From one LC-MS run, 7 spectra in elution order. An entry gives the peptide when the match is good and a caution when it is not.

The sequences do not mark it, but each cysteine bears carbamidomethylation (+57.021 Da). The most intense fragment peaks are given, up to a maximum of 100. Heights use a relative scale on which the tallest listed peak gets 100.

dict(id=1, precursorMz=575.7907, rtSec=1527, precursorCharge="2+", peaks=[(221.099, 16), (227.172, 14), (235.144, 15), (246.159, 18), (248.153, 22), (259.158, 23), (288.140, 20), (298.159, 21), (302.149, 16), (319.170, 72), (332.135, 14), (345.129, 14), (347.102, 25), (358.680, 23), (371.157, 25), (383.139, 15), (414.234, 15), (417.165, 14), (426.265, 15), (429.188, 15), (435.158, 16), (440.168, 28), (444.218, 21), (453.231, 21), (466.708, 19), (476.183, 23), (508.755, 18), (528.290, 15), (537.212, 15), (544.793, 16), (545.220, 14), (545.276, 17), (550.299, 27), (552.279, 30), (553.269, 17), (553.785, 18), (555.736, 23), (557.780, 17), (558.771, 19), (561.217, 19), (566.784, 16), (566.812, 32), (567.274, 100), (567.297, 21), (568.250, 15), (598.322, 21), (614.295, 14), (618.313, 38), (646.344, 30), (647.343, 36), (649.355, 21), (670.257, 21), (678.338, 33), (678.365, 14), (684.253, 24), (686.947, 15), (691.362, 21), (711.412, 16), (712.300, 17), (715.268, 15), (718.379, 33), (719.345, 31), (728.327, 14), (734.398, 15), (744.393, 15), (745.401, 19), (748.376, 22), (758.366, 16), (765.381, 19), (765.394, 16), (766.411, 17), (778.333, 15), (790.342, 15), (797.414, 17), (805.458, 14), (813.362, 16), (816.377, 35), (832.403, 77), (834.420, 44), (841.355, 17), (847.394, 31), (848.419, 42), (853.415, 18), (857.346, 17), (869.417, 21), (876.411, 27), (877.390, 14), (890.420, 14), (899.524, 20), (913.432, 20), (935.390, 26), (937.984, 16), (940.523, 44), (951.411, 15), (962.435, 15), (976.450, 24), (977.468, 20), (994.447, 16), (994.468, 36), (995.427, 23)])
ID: RFQWVDGSR
Match probability: 0.99
Alternative assignments: n/a
Monoisotopic mass: 1149.5679 Da; Organism: Homo sapiens
Assigned peaks: 319.17 y_3, 719.35 y_6, 847.39 y_7, 994.47 y_8, 618.31 b_4, 832.40 b_6, 976.45 b_8, 302.15 y_3-NH3, 417.17 y_4-NH3, 566.78 precursor-H2O^2, 567.27 precursor-NH3^2

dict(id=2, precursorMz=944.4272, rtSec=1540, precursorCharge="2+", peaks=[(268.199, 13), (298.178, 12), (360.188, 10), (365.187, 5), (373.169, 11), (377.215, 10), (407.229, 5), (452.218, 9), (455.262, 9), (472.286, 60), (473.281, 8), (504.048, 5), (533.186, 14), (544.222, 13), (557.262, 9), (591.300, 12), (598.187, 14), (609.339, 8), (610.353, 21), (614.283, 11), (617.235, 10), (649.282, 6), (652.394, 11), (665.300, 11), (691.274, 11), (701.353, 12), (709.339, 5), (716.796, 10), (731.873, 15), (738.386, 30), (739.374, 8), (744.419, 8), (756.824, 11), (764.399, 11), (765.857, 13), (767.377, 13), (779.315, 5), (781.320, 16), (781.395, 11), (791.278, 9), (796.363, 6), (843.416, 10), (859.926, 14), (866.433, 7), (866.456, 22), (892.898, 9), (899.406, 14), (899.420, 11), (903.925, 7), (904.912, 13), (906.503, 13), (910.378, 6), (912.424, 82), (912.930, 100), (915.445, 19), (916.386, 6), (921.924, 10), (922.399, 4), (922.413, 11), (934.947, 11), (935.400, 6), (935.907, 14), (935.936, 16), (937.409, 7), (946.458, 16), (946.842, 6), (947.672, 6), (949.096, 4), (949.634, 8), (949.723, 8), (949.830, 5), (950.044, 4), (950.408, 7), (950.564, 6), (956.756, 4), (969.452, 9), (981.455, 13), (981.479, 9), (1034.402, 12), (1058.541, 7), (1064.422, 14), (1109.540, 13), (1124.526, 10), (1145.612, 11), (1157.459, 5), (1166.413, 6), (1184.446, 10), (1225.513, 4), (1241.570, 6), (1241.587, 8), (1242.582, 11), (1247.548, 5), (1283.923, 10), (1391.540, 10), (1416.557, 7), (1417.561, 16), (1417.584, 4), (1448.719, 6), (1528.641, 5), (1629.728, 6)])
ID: M[Oxidation]LVQCMQDQEHPSIR
Match probability: 0.65
Alternative assignments: MLVQCM[Oxidation]QDQEHPSIR (0.30)
Organism: Homo sapiens
Assigned peaks, assuming the first: 472.29 y_4, 609.34 y_5, 738.39 y_6, 866.46 y_7, 981.48 y_8, 1109.54 y_9, 1528.64 y_12, 779.32 b_6, 1416.56 b_11, 455.26 y_4-NH3, 912.42 precursor-CH4SO^2, 935.91 precursor-NH3^2, 912.93 precursor-CH4SO^2 iso1

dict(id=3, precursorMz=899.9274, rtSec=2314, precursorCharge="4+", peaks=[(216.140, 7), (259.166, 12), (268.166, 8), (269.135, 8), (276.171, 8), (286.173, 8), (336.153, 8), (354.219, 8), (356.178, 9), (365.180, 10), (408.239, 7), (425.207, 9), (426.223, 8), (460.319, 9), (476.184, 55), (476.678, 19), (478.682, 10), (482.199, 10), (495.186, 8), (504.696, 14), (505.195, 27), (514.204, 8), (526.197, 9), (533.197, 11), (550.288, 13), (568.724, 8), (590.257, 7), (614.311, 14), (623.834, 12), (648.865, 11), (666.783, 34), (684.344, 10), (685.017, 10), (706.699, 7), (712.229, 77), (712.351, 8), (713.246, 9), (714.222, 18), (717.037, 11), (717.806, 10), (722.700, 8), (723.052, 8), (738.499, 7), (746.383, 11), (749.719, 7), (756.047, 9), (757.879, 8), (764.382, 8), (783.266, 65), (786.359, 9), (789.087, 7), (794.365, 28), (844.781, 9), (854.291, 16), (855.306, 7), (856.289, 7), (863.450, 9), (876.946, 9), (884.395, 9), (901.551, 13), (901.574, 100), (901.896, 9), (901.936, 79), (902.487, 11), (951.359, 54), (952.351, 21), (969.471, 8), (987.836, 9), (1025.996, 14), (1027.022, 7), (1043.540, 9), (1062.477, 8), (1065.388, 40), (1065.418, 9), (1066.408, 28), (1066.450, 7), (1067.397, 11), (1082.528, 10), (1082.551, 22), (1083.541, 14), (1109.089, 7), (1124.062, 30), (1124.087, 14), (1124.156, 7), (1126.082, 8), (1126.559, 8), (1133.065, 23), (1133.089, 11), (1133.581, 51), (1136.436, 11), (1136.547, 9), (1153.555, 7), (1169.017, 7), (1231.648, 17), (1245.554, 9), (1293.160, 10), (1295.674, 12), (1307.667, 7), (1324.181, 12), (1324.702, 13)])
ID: KLQLGTSQEGQGQTASHGELLTPVAGGPAAGCCCR
Match probability: 0.90
Alternative assignments: n/a
Monoisotopic mass: 3595.6930 Da; Organism: Homo sapiens
Assigned peaks: 495.19 y_3, 712.23 y_5, 783.27 y_6, 854.29 y_7, 951.36 y_8, 476.18 y_8^2, 504.70 y_9^2, 1065.39 y_10, 533.20 y_10^2, 1136.44 y_11, 568.72 y_11^2, 666.78 y_13^2, 614.31 b_12^2, 764.38 b_15^2, 969.47 b_19^2, 1026.00 b_20^2, 684.34 b_20^3, 1082.55 b_21^2, 1133.09 b_22^2, 844.78 b_25^3, 1062.48 y_21-NH3^2, 1124.06 b_22-H2O^2, 268.17 internal-PVA

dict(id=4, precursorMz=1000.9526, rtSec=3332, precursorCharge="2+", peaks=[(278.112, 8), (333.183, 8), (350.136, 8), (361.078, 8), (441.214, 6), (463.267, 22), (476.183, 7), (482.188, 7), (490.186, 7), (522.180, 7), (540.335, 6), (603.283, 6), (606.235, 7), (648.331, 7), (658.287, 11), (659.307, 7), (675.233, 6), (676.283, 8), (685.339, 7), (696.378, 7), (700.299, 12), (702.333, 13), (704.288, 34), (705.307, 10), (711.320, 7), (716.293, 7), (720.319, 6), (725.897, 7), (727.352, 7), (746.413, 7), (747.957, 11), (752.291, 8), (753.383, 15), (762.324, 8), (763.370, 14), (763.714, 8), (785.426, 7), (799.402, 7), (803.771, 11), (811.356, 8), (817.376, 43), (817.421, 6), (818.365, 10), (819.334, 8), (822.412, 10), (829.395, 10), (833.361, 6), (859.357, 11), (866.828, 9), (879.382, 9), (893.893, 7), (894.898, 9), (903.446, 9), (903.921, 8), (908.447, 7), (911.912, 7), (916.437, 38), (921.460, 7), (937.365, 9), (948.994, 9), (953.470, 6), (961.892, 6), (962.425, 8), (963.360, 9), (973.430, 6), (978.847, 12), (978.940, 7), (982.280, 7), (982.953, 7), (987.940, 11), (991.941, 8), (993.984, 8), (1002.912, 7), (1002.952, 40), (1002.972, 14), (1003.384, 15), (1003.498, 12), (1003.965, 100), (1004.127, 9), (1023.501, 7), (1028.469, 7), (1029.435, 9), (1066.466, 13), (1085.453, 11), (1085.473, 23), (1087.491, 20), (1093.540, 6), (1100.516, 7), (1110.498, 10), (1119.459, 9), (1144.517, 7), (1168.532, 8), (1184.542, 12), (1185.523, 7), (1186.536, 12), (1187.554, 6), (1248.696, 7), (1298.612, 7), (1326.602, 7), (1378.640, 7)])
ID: DVTCDLIVGCDGAYSTVR
Match probability: 0.90
Alternative assignments: n/a
Monoisotopic mass: 1999.8979 Da; Organism: Homo sapiens
Assigned peaks: 696.38 y_6, 753.38 y_7, 1085.47 y_10, 1184.54 y_11, 763.37 y_14^2, 893.89 y_16^2, 476.18 b_4, 704.29 b_6, 817.38 b_7, 916.44 b_8, 991.94 precursor-H2O^2

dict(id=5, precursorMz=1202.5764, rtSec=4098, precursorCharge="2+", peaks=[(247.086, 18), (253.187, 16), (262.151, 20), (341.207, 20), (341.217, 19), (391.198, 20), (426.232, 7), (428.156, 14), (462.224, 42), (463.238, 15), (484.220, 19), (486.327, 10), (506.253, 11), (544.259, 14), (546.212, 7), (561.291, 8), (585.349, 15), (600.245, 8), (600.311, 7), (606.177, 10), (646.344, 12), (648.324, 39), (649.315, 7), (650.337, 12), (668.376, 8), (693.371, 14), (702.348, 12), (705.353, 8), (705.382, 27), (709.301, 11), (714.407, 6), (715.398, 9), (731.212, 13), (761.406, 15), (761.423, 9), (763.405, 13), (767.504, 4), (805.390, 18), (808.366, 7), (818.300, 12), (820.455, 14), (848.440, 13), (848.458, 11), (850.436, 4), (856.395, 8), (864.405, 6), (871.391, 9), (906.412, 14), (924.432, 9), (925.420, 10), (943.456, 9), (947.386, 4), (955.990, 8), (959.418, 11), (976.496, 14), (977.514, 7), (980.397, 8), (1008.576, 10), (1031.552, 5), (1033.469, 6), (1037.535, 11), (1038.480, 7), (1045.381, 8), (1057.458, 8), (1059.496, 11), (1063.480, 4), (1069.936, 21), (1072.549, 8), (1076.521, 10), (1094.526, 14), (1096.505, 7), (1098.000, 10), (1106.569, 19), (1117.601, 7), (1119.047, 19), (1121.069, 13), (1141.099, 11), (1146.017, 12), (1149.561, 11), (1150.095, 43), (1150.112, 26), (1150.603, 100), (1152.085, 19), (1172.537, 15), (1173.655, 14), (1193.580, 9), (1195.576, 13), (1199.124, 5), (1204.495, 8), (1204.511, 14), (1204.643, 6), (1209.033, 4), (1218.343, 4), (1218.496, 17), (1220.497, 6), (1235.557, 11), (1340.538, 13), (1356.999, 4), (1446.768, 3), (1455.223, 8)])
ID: IVQLMQDDDCPLQSLSVAESR
Match probability: 0.99
Alternative assignments: n/a
Monoisotopic mass: 2403.1410 Da; Organism: Homo sapiens
Assigned peaks: 262.15 y_2, 391.20 y_3, 462.22 y_4, 561.29 y_5, 648.32 y_6, 761.42 y_7, 848.44 y_8, 976.50 y_9, 1096.51 y_19^2, 1146.02 y_20^2, 341.22 b_3, 585.35 b_5, 943.46 b_8, 1218.50 b_10, 544.26 y_5-NH3, 1072.55 y_10-NH3, 1193.58 precursor-H2O^2, 426.23 internal-PLQS

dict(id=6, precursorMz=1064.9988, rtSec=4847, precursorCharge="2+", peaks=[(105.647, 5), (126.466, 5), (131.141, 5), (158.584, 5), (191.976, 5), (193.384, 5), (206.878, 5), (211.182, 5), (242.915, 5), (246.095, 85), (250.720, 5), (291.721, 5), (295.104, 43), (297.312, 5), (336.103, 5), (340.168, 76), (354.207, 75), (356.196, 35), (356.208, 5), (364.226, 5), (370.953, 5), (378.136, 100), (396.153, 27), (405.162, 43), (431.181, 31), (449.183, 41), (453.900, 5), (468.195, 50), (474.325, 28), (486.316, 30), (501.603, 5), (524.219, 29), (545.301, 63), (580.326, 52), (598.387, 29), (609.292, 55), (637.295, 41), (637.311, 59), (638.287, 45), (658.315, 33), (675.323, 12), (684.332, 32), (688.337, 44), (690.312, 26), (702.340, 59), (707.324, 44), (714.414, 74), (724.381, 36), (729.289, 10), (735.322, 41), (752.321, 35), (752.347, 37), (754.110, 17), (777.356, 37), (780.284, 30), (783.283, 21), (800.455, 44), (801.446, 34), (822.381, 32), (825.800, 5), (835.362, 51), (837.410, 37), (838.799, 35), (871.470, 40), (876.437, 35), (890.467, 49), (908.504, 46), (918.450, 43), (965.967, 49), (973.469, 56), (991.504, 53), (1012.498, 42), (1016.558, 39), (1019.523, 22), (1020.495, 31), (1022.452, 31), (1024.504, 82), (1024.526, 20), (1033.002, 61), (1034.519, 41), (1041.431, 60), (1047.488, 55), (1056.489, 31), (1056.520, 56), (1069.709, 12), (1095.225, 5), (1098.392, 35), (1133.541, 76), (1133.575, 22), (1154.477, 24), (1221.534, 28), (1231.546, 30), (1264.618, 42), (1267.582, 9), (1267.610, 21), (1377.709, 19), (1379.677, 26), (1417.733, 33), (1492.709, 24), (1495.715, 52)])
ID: M[Oxidation]FTAGIDLMDM[Oxidation]ASDILQPK
Match probability: 0.80
Alternative assignments: M[Oxidation]FTAGIDLM[Oxidation]DMASDILQPK (0.10)
Organism: Homo sapiens
Assigned peaks, assuming the first: 598.39 y_5, 800.46 y_7, 871.47 y_8, 1133.54 y_10, 1492.71 y_13, 991.50 y_18^2, 295.10 b_2, 396.15 b_3, 524.22 b_5, 637.30 b_6, 752.32 b_7, 449.18 b_4-H2O, 1056.49 precursor-NH3^2

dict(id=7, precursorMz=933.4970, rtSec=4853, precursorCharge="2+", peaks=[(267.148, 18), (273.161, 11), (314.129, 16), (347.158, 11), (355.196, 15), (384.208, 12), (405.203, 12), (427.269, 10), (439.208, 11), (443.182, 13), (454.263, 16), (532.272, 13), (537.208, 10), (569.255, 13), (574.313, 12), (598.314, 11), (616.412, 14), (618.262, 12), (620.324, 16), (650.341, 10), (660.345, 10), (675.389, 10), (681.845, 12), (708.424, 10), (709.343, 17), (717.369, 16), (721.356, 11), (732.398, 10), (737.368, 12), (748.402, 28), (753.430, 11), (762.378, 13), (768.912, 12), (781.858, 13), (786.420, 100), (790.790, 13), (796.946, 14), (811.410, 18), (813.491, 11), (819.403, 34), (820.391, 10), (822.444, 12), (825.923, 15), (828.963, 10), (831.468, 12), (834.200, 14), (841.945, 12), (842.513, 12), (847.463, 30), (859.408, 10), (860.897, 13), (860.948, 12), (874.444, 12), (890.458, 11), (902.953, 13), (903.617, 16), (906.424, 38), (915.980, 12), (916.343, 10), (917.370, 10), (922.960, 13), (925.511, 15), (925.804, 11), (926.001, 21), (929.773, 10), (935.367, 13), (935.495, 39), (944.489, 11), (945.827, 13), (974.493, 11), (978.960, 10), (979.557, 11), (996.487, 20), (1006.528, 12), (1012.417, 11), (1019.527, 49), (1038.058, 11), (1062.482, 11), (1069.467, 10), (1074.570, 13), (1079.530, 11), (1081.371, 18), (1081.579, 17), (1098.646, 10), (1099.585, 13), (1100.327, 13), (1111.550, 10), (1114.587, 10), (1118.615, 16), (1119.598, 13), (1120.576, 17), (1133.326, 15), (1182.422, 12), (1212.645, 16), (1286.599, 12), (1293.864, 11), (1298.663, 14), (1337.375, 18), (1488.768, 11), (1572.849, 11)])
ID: FFPSGLVVLSGGMDAQLK
Match probability: 0.90
Alternative assignments: n/a
Monoisotopic mass: 1864.9757 Da; Organism: Homo sapiens
Assigned peaks: 574.31 y_5, 762.38 y_7, 819.40 y_8, 906.42 y_9, 1019.53 y_10, 786.42 y_16^2, 748.40 b_7, 847.46 b_8, 267.15 a_2, 355.20 internal-PSGL, 454.26 internal-PSGLV

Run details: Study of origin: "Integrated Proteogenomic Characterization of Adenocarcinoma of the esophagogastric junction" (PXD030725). Taxon: Homo sapiens. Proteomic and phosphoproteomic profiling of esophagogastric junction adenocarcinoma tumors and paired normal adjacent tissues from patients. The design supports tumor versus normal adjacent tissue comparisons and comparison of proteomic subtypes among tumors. Digestion was done with trypsin. Acquisition instrument: autoflex.